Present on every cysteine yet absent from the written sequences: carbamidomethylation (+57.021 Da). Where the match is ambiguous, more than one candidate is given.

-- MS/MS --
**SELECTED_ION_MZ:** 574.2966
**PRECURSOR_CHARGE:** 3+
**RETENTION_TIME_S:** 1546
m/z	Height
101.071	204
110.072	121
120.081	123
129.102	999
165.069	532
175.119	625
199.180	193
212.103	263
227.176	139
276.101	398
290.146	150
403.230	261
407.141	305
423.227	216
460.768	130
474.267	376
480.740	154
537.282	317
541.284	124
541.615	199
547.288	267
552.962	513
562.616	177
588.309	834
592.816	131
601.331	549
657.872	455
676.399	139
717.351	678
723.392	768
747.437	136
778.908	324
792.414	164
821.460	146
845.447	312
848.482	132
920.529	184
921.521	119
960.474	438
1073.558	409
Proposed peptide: M[+15.9949]QMLKLDKENAIDR
Match confidence: tentative, 50%
Alternatives: M[+15.9949]QMLKLDKENALDR (tentative, 50%)
These differ only by I and L, which have the same mass.
Neutral mass: 1719.868 Da
Annotation (first sequence): 175.119 y1 | 290.146 y2 | 403.230 y3 | 474.267 y4 | 588.309 y5 | 717.351 y6 | 845.447 y7 | 423.227 y7^2 | 960.474 y8 | 480.740 y8^2 | 1073.558 y9 | 537.282 y9^2 | 601.331 y10^2 | 657.872 y11^2 | 723.392 y12^2 | 276.101 b2 | 407.141 b3 | 592.816 y10-NH3^2 | 778.908 y13-NH3^2 | 212.103 b2-CH4SO | 552.962 parent-CH4SO^3 | 101.071 Q immonium

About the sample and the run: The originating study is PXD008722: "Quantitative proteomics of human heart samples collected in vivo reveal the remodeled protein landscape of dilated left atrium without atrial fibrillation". Species sampled: Homo sapiens. Sample details: material: right atrium biopsy; clinical group: mitral valve regurgitation; fraction: 7. Enzyme used for proteolysis: trypsin. Spectra were recorded on Q Exactive using HCD fragmentation.